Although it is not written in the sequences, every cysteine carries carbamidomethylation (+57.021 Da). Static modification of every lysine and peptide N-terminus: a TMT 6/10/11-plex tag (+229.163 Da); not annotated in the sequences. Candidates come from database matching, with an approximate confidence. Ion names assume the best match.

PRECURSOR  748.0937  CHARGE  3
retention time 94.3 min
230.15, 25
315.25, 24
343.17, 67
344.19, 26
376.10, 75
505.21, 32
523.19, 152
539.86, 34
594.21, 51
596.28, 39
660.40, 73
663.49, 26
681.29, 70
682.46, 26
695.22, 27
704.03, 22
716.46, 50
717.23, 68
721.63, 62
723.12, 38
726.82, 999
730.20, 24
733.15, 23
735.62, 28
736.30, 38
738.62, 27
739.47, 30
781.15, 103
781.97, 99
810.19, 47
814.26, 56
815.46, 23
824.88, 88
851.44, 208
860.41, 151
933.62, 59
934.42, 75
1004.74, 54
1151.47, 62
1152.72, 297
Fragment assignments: {"376.10": "y1", "523.19": "y2", "594.21": "y3", "681.29": "y4", "810.19": "y5", "343.17": "b1", "596.28": "b8++", "660.40": "b10++", "781.15": "b12++", "824.88": "b13++", "860.41": "b14++", "505.21": "y2-H2O", "851.44": "b14-H2O++", "682.46": "y4 M+1"}
Match: IPHECLVIGALESAFK - confident, 99%
Modified residues: only the fixed ones; Calculated mass: 2241.2597 Da; Matched intensity: 34%; Bond coverage: 8 of 15; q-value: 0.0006; Neutral mass: 2241.259 Da; Order taken from the database: P2-I8, G9-A10

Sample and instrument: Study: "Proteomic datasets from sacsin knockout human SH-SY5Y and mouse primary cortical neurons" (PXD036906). Sample source (organism): Mus musculus. Protein cleavage by trypsin. Peptide fragmentation: CID. Low-resolution MS/MS; allow 0.5 m/z on fragment masses.